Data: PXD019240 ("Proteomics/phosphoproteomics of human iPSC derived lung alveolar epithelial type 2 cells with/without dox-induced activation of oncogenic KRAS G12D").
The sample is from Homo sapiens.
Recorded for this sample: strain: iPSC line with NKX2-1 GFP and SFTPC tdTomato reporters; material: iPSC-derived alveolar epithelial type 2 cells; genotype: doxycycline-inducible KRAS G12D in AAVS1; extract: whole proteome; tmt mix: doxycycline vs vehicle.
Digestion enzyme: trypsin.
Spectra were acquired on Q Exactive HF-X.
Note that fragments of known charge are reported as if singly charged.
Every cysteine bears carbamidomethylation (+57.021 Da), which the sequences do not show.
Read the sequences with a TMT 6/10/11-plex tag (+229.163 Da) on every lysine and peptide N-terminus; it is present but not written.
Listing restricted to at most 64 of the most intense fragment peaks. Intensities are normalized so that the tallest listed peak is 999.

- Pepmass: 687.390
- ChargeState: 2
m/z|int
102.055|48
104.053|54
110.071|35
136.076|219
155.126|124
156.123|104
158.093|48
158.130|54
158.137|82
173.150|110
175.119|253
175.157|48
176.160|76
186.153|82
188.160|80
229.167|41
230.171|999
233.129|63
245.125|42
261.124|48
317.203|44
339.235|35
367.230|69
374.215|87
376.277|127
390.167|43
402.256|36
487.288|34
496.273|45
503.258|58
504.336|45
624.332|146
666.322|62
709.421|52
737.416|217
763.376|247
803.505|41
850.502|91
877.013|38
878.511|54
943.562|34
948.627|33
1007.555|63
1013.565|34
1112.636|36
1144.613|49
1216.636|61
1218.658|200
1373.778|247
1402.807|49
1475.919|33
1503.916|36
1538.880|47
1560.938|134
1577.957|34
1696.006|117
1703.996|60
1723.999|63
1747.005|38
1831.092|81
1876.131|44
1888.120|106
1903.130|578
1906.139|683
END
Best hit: HEQLLYVSR (prob. 99%)
Modified residues: only the fixed ones
Backbone bonds with an ion: 8 of 8
From protein: Proline dehydrogenase 1, mitochondrial (PRODH, O43272)
Taxon: Homo sapiens
Annotated peaks: y1 = 175.12, y7 = 878.51, y8 = 1007.56, b1 = 367.23, b2 = 496.27, b3 = 624.33, b4 = 737.42, b5 = 850.50, b6 = 1013.57, b7 = 1112.64, y1-17 = 158.09, y2-17 = 245.13, a1 = 339.24, a4 = 709.42, parent = 1373.78, imm. E = 102.06, imm. H = 110.07, imm. Y = 136.08, intact tag = 230.17